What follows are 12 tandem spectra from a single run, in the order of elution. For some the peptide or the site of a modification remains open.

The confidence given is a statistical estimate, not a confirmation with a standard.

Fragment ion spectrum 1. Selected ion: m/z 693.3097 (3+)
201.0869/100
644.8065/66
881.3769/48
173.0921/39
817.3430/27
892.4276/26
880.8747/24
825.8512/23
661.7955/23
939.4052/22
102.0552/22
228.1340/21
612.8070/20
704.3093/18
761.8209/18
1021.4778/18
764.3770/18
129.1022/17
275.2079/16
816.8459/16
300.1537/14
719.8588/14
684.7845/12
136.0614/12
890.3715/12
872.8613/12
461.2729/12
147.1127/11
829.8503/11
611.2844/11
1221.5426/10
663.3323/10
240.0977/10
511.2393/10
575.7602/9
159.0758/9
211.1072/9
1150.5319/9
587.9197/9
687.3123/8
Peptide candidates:
1) AEVQQDGEAEEGATSDGEKK (0.99)
Order not shown by the fragments: A1-E2, G7-E8, G12-A13, S15-D16, G17-E18
Labelled peaks:
E immonium 102.0552
y1-H2O 129.1022
y1 147.1127
a2 173.0921
b2 201.0869
internal VQ 228.1340
y2 275.2079
b3 300.1537
y4 461.2729
y10++ 511.2393
y11++ 575.7602
y12++ 611.2844
y6 663.3323
precursor-H2O+++ 687.3123
y14++ 704.3093
y15++ 761.8209
y7 764.3770
y16-H2O++ 816.8459
y16-NH3++ 817.3430
y16++ 825.8512
y17-H2O++ 880.8747
y17-NH3++ 881.3769
y9 892.4276
y18++ 939.4052
y10 1021.4778
y11 1150.5319
y12 1221.5426

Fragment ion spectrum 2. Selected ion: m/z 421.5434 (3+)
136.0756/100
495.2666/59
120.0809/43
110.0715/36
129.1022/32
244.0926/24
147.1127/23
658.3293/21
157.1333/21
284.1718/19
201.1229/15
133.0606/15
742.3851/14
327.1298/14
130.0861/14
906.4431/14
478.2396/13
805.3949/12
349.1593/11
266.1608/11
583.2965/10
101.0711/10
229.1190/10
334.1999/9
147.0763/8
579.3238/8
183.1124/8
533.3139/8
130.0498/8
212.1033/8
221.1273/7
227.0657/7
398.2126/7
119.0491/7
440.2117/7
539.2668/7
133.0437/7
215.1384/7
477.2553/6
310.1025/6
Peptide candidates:
1) IDQTFYPNHK (0.99)
Order not shown by the fragments: I1-D2
Labelled peaks:
Q immonium 101.0711
H immonium 110.0715
F immonium 120.0809
y1-H2O 129.1022
y1-NH3 130.0861
Y immonium 136.0756
y1 147.1127
a2 201.1229
internal PN 212.1033
b2 229.1190
internal DQ 244.0926
y2-H2O 266.1608
y2 284.1718
internal PNH 349.1593
y3 398.2126
b4-H2O 440.2117
y4-H2O 477.2553
y4-NH3 478.2396
y4 495.2666
y5 658.3293
y6 805.3949
y7 906.4431

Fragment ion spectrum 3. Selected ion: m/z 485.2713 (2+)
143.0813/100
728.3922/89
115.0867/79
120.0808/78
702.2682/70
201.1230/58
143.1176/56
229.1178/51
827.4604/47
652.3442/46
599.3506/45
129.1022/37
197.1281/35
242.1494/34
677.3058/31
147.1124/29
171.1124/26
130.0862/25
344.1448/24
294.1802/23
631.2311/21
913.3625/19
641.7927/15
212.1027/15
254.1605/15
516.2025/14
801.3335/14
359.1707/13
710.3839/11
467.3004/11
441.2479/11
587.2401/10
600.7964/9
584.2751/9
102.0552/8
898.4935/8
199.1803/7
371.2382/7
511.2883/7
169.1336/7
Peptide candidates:
1) AAVEDPRVL (0.99)
Order not shown by the fragments: D5-L9
Labelled peaks:
E immonium 102.0552
a2 115.0867
b2 143.0813
b3 242.1494
internal VED 344.1448
y4-NH3 467.3004
y5 599.3506
y6-H2O 710.3839
y6 728.3922
y7 827.4604
y8 898.4935

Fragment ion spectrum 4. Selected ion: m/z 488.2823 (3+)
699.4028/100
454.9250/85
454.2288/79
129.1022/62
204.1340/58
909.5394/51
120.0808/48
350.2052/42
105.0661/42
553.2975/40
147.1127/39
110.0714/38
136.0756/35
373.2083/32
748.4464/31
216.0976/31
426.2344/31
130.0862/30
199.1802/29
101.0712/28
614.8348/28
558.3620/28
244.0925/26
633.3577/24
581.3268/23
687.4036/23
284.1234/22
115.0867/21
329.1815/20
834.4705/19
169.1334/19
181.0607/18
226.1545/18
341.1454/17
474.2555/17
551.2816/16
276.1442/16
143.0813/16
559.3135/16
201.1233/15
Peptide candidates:
1) VPGEGLPLPKTPEK via the M+1 peak (0.90)
Order not shown by the fragments: G3-L6, P7-L8, P9-K10, P12-E13
Labelled peaks:
y1-H2O 129.1022
y1-NH3 130.0862
y1 147.1127
a2 169.1334
a3 226.1545
internal GEG 244.0925
internal PGE 284.1234
internal PGEG 341.1454
y6++ 350.2052
y3 373.2083
internal PGEGL 454.2288
y13+++ 454.9250
y4 474.2555
internal PGEGLP 551.2816
b6 553.2975
y12++ 633.3577
y6 699.4028
y8 909.5394

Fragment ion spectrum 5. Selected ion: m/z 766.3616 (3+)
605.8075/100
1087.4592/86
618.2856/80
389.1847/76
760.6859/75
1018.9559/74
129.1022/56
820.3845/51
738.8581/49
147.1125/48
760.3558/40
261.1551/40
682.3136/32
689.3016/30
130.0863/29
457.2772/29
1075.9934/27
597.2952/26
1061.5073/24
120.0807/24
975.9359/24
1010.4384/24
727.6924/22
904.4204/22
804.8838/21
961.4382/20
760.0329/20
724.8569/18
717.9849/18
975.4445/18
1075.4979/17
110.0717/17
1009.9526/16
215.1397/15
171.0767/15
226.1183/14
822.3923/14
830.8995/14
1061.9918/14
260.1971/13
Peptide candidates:
1) DRRYADLTEDQLPSC(+57.02)ESLK via the M+1 peak (0.90)
Order not shown by the fragments: R2-D6, L7-D10, P13-S14, C15-E16
Labelled peaks:
y1-H2O 129.1022
y1-NH3 130.0863
y1 147.1125
internal LT 215.1397
y2 260.1971
b6++ 389.1847
b10++ 618.2856
b11++ 682.3136
y18+++ 727.6924
b12++ 738.8581
precursor-H2O+++ 760.0329
y7 820.3845
b14-NH3++ 822.3923
b14++ 830.8995
b16++ 975.4445
b17-H2O++ 1009.9526
b17-NH3++ 1010.4384
b17++ 1018.9559
b18++ 1075.4979
b18++ iso1 1075.9934

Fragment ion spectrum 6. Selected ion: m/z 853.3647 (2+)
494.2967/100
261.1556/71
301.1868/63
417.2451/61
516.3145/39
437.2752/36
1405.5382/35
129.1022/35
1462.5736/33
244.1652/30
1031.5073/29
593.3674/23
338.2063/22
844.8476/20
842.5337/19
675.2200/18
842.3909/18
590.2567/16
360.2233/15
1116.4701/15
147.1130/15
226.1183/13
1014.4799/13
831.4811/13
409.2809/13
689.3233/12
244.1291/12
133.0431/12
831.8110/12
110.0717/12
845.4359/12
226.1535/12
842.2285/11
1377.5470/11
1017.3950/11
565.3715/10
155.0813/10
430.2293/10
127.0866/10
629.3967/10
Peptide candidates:
1) C(+39.99)SAC(+57.02)NVWRVC(+57.02)EGPK (0.70)
Labelled peaks:
y1-H2O 129.1022
C(cam) immonium 133.0431
y1 147.1130
y2-H2O 226.1535
y2 244.1652
y3 301.1868
y4 430.2293
y5 590.2567
b6 675.2200
y6 689.3233
precursor-NH3++ 844.8476
y7 845.4359
y8-NH3 1014.4799
b8 1017.3950
y8 1031.5073
b9 1116.4701
a11 1377.5470
b11 1405.5382
b12 1462.5736

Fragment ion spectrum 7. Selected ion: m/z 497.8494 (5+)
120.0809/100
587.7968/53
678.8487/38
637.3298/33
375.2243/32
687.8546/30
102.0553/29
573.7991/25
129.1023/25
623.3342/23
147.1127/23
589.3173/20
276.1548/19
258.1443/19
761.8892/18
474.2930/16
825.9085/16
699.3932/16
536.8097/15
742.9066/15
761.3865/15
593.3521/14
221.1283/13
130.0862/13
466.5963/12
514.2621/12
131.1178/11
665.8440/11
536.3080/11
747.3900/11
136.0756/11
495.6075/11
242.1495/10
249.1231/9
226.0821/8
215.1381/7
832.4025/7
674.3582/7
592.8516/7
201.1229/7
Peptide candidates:
1) TTNRHRGFGFVTFENEDVVEK via the M+3 peak (0.99)
Order not shown by the fragments: T1-G9, N15-E16
Labelled peaks:
E immonium 102.0553
F immonium 120.0809
y1-H2O 129.1023
y1-NH3 130.0862
y1 147.1127
internal VT 201.1229
internal TF-CO 221.1283
internal TF 249.1231
y2-H2O 258.1443
y2 276.1548
y3 375.2243
y4 474.2930
b9++ 514.2621
b10++ 587.7968
y5 589.3173
b11++ 637.3298
b12-H2O++ 678.8487
b12++ 687.8546
b13++ 761.3865
b13++ iso1 761.8892
b14++ 825.9085
y7 832.4025

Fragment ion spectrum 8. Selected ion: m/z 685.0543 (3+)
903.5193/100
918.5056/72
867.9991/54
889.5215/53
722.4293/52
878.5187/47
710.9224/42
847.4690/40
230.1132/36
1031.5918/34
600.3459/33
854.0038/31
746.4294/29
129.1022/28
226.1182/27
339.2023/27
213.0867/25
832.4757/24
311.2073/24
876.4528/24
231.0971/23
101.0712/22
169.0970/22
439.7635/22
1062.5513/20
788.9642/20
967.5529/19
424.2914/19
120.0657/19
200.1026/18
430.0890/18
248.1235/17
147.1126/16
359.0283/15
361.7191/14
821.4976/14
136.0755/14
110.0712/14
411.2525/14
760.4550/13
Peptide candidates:
1) GIRPAINVGLSVSRVGSAAQT (0.99)
Order not shown by the fragments: G1-N7, S11-V12, S13-R14
Labelled peaks:
Q immonium 101.0712
y1 120.0657
internal PA 169.0970
internal AQ 200.1026
y2-H2O 230.1132
y2-NH3 231.0971
y2 248.1235
b7++ 361.7191
b8++ 411.2525
b9++ 439.7635
b14++ 710.9224
b7 722.4293
b15++ 760.4550
b16++ 788.9642
b8 821.4976
b17++ 832.4757
b18++ 867.9991
y9 876.4528
b9 878.5187
b19++ 903.5193
b20++ 967.5529
y11 1062.5513

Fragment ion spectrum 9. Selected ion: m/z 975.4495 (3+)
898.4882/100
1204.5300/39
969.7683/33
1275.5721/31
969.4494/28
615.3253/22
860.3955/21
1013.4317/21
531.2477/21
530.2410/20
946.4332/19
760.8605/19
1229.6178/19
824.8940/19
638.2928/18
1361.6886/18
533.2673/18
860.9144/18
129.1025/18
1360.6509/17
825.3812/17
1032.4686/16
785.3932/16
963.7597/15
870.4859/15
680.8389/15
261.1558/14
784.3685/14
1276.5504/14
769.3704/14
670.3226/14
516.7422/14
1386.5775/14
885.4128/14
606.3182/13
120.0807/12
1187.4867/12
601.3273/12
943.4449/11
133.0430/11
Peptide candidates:
1) GSTFHRVIPSFMC(+57.02)QAGDFTNHNGTGGK via the M+1 peak (0.99)
Order not shown by the fragments: G1-H5, R6-V7, P9-F11, G16-D17, N22-T24, G25-K27
Labelled peaks:
F immonium 120.0807
y1-H2O 129.1025
C(cam) immonium 133.0430
y3 261.1558
y10++ 516.7422
b5 530.2410
b5 iso1 531.2477
y6 533.2673
b11-H2O++ 606.3182
b11++ 615.3253
y13++ 638.2928
y7 670.3226
b12++ 680.8389
b13++ 760.8605
y8 784.3685
b7 785.3932
b14++ 824.8940
b15++ 860.3955
y9 885.4128
b8 898.4882
b17++ 946.4332
precursor-NH3+++ 969.4494
y19++ 1013.4317
y10 1032.4686
y12-NH3 1187.4867
y12 1204.5300
y13 1275.5721
y14-NH3 1386.5775

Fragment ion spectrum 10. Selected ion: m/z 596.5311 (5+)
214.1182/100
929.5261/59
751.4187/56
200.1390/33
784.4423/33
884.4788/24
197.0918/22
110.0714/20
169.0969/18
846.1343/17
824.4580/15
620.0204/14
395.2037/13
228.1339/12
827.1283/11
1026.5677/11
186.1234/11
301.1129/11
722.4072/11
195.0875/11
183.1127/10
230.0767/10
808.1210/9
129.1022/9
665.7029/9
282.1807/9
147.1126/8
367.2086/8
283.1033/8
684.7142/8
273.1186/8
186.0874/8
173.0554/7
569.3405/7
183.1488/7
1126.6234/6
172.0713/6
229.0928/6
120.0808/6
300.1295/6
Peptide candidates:
1) VNINGGAVSLGHPIGMSGARIVGHLTHALK via the M+2 peak (0.50)
2) VNIN(+0.98)GGAVSLGHPIGMSGARIVGHLTHALK via the M+1 peak (0.40)
Labelled peaks (best match):
H immonium 110.0714
y1-H2O 129.1022
y1 147.1126
internal NG 172.0713
internal GGA 186.0874
a2 186.1234
internal GH 195.0875
b2-NH3 197.0918
internal NI-CO 200.1390
b2 214.1182
internal NI 228.1339
internal NGG 229.0928
internal NGGA 300.1295
internal SLGH 395.2037
y5 569.3405
y18+++ 620.0204
y19+++ 665.7029
y20+++ 684.7142
y21+++ 722.4072
y22+++ 751.4187
y23+++ 784.4423
y24+++ 808.1210
y16++ 824.4580
y25+++ 827.1283
y26+++ 846.1343
y18++ 929.5261
y20++ 1026.5677
y22++ 1126.6234

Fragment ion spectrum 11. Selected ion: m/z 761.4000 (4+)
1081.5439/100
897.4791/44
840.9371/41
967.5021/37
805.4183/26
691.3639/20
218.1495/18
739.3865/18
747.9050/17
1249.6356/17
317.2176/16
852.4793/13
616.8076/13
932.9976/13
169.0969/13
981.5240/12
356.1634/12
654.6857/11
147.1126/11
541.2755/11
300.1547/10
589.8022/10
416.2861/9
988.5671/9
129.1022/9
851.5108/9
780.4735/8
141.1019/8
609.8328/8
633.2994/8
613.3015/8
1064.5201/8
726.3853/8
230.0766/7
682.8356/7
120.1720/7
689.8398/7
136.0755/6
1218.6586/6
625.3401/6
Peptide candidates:
1) C(+39.99)VILRNIDNPALADIYTEHAHQVVVAK (0.70)
Labelled peaks:
y1-H2O 129.1022
Y immonium 136.0755
internal PA-CO 141.1019
y1 147.1126
internal PA 169.0969
y2 218.1495
internal DN 230.0766
internal LAD 300.1547
y3 317.2176
b3 356.1634
y4 416.2861
b9++ 541.2755
b10++ 589.8022
y11++ 609.8328
b11-NH3++ 616.8076
y18+++ 654.6857
y12++ 691.3639
b6 739.3865
y13++ 747.9050
y7 780.4735
y14++ 805.4183
y15++ 840.9371
y8 851.5108
b7 852.4793
y16++ 897.4791
y17++ 932.9976
b8 967.5021
y18++ 981.5240
y9 988.5671
b9-NH3 1064.5201
b9 1081.5439
y11 1218.6586
b11 1249.6356

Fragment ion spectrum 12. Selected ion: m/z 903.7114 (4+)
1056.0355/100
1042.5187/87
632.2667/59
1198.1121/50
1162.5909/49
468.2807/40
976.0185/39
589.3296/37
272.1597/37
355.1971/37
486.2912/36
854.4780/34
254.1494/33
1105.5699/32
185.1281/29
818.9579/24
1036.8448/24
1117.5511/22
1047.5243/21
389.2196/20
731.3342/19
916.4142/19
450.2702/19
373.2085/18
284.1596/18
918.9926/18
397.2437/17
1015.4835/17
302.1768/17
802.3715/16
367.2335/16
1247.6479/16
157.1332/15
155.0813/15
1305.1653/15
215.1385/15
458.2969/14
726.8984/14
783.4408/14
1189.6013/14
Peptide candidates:
1) LASLTPGFSGADVANVC(+57.02)NEAALIAARHLSDSINQK via the M+1 peak (0.99)
Order not shown by the fragments: L1-A2, L4-T5, P6-A11, I23-D30, S31-K35
Labelled peaks:
internal PG 155.0813
a2 157.1332
b2 185.1281
internal LT 215.1385
b3-H2O 254.1494
b3 272.1597
b4-H2O 367.2335
internal ASLT 373.2085
a5 458.2969
b5-H2O 468.2807
b5 486.2912
y5 589.3296
y13++ 726.8984
y14++ 783.4408
y15++ 818.9579
y16++ 854.4780
y17++ 918.9926
y18++ 976.0185
y30+++ 1042.5187
y19-NH3++ 1047.5243
y19++ 1056.0355
y20++ 1105.5699
b12 1117.5511
y21++ 1162.5909
y22-NH3++ 1189.6013
y22++ 1198.1121
y23++ 1247.6479
y24++ 1305.1653

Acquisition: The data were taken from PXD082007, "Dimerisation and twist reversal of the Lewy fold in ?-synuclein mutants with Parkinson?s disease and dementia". The material is from Homo sapiens. Sample details: material: brain; extract: sarkosyl-insoluble fraction; method: label-free LC-MS/MS, Q Exactive Plus. Protease used: trypsin. Frag. method: HCD.